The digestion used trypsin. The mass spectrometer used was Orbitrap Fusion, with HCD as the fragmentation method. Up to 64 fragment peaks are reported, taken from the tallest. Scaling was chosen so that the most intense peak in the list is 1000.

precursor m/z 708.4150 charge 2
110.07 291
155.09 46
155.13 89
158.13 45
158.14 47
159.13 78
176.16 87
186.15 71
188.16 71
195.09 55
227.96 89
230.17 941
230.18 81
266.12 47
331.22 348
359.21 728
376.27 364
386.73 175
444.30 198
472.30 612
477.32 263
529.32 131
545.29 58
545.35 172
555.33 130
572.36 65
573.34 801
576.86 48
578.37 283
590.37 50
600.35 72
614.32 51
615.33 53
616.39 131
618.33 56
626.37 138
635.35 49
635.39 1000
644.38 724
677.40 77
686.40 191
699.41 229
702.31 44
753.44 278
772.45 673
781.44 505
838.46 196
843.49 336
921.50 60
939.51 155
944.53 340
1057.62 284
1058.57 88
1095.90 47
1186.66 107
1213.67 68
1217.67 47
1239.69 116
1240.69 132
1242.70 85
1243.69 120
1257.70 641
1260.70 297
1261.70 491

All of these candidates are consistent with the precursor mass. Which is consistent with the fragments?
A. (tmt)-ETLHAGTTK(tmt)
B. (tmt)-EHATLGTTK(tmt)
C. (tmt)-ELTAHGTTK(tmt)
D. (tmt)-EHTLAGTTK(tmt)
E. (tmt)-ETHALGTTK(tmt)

Best fit: C
Matched b and y ions per candidate: 12 for A, 10 for B, 17 for C, 10 for D and 10 for E.

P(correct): 99%
Fragment assignments: imm(H) 110.07, internal HG 195.09, intact tag 230.17, internal AHG 266.12, a1 331.22, b1 359.21, y1 376.27, y5^2+ 386.73, a2 444.30, b2 472.30, y2 477.32, y8^2+ 529.32, a3 545.35, b3-H2O 555.33, b3 573.34, y3 578.37, a4 616.39, b4-H2O 626.37, y4 635.39, b4 644.38, parent-H2O^2+ 699.41, a5 753.44, y5 772.45, b5 781.44, b6 838.46, y6 843.49, b7-H2O 921.50, b7 939.51, y7 944.53, y8 1057.62